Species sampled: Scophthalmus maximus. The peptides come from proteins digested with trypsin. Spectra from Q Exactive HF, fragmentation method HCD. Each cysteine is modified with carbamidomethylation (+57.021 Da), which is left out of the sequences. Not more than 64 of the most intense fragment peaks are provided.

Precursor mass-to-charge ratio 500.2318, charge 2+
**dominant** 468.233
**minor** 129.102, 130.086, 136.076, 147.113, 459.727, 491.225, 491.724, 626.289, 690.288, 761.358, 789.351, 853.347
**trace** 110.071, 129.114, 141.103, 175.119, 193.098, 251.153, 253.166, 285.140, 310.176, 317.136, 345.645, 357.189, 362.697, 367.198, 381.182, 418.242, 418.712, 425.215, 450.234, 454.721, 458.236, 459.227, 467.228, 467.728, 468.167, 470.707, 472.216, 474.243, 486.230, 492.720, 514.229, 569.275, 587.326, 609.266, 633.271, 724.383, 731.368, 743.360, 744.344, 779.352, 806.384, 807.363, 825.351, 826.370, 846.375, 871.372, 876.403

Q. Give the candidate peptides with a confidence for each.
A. RAEEM[Oxidation]GYK, almost certain

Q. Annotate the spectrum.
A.
129.102: y1-H2O
129.114: a1
130.086: y1-NH3
136.076: immonium Y
147.113: y1
310.176: y2
317.136: b5++
345.645: b6++
357.189: b3
367.198: y3
450.234: y4-CH4SO
458.236: a4
468.233: prec-CH4SO++
486.230: b4
491.225: prec-H2O++
491.724: prec-NH3++
514.229: y4
626.289: b6-CH4SO
633.271: b5
690.288: b6
779.352: y7-CH4SO
789.351: b7-CH4SO
825.351: y7-H2O
853.347: b7

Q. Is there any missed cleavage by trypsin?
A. 1: after R1.

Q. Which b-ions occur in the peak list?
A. b3, b4, b5, b6 and b7.

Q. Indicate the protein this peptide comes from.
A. (S)-2-hydroxy-acid oxidase (hao1, A0A8D3AX35), residues 151 to 158.

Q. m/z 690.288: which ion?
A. The annotation at m/z 690.288 is b6, which stands for the first 6 residues (RAEEMG), charge 1+.